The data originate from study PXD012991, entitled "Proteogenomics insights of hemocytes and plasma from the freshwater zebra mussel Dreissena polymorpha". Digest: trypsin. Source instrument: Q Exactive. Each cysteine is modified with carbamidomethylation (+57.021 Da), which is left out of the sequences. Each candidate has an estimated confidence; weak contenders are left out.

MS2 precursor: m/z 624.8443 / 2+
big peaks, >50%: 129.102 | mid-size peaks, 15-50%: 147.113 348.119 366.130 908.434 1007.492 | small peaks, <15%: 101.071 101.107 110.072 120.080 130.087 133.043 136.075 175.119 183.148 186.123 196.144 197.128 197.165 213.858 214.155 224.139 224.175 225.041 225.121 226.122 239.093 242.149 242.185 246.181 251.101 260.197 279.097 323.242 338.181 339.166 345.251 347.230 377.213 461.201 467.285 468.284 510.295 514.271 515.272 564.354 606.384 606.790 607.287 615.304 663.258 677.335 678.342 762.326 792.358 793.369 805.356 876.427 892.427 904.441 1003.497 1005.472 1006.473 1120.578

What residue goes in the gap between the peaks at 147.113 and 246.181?
gap=99.068; residue=valine (V); residue mass=99.068

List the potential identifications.
* KIVGCSCVVVK (prob. 0.99)

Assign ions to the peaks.
147.11 [y1]; 246.18 [y2]; 345.25 [y3]; 908.43 [y8]; 1007.49 [y9]; 1120.58 [y10]; 242.19 [b2]; 805.36 [b7]; 904.44 [b8]; 1003.50 [b9]; 129.10 [y1-H2O]; 130.09 [y1-NH3]; 224.18 [b2-H2O]; 323.24 [b3-H2O]; 101.11 [a1]; 133.04 [Imm-C(cam)]
Looks chimeric with: QLNVDYHTTR, charge 2, m/z 623.81; its peaks: 175.12 [y1]; 242.15 [b2]; 377.21 [y3]; 514.27 [y4]; 677.34 [y5]; 792.36 [y6]; 1005.47 [y8]